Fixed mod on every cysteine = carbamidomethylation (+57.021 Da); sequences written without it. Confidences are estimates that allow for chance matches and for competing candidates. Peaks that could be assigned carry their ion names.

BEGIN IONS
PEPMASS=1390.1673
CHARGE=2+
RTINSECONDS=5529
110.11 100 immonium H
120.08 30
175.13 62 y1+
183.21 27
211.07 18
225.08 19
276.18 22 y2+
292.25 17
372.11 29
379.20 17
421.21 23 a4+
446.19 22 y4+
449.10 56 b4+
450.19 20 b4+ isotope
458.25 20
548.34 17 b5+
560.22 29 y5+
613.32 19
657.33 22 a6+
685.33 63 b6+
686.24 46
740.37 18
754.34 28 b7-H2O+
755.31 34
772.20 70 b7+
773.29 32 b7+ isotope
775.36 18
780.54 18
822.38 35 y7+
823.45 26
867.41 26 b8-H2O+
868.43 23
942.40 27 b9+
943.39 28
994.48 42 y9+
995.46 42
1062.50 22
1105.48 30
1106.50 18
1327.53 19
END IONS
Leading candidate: FD[Dehydrated]GFVHSIGFAPGDQLDGDYVNAVTR (prob. 35%) / other (prob. 65%)
Observed mass: 2778.320 Da

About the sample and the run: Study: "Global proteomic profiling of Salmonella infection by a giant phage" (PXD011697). The sample was taken from Salmonella phage SPN3US. The sample: material: cells; medium: M9CA medium with glucose. Proteins were cut into peptides with trypsin. Mass spectrometer used: Orbitrap Fusion Lumos. MS2 resolution: low (0.5 m/z tolerance).